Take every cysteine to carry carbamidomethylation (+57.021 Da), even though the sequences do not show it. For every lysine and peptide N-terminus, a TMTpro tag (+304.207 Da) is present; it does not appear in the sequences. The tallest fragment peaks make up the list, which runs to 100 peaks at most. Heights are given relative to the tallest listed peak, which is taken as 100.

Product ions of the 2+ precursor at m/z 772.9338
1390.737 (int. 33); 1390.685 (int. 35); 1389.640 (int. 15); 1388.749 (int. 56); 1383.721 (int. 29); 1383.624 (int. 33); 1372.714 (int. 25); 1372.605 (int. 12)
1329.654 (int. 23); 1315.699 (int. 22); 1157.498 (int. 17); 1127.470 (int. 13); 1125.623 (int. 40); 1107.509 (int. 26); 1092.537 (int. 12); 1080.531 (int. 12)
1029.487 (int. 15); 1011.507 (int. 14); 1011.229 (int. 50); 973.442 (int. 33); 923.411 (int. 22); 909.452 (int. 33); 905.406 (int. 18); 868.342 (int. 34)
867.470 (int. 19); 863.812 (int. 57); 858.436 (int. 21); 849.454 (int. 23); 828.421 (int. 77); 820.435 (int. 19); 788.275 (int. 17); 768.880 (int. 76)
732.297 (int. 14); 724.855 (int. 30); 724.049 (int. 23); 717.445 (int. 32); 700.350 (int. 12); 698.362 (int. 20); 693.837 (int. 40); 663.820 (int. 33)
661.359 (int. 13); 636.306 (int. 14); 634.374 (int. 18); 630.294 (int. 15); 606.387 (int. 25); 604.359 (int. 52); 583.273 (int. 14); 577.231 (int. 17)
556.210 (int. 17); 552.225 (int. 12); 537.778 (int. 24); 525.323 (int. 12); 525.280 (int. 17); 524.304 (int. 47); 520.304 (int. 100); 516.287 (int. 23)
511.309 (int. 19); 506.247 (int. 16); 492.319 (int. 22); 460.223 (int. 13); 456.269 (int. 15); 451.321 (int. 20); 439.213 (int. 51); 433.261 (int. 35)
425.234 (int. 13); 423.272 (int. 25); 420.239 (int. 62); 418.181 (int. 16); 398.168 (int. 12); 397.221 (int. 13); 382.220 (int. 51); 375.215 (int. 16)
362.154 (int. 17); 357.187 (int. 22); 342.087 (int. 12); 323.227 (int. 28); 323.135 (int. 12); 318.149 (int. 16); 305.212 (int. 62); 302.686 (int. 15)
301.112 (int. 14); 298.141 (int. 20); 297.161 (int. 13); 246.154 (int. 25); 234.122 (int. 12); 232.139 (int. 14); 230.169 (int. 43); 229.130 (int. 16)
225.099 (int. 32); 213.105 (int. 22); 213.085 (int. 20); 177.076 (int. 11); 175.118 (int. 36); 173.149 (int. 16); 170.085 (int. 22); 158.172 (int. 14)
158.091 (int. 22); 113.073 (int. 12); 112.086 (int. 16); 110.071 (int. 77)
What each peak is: 175.118 = y1 +R, 246.154 = y2 +A, 828.421 = y8, 1125.623 = y11 +LAL, 420.239 = b1 +D, 604.359 = b3 +LA, 717.445 = b4 +L, 158.091 = y1-NH3, 229.130 = y2-NH3, 357.187 = y3-H2O, 112.086 = immonium R-NH3, 305.212 = whole tag
Proposed peptide: DLALPGAEVEAR (65%)
Observed mass: 1543.853 Da

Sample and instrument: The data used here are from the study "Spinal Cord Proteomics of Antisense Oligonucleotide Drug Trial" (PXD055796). Material from Homo sapiens was analysed. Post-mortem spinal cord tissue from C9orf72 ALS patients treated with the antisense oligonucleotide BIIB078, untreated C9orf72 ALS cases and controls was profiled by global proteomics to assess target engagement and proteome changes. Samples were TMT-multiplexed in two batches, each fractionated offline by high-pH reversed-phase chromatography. Urea lysis, LysC/trypsin digestion, HLB desalting, TMT labelling with a pooled internal standard per batch, high-pH reversed-phase offline fractionation, nano C18 180-min gradient, data-dependent HCD MS/MS on Orbitrap Astral. The sample: run type: fraction series; material: spinal cord tissue; extract: high-pH reversed-phase peptide fraction; fraction: 57. Protease for the digest: trypsin. Instrument: Orbitrap Astral, HCD.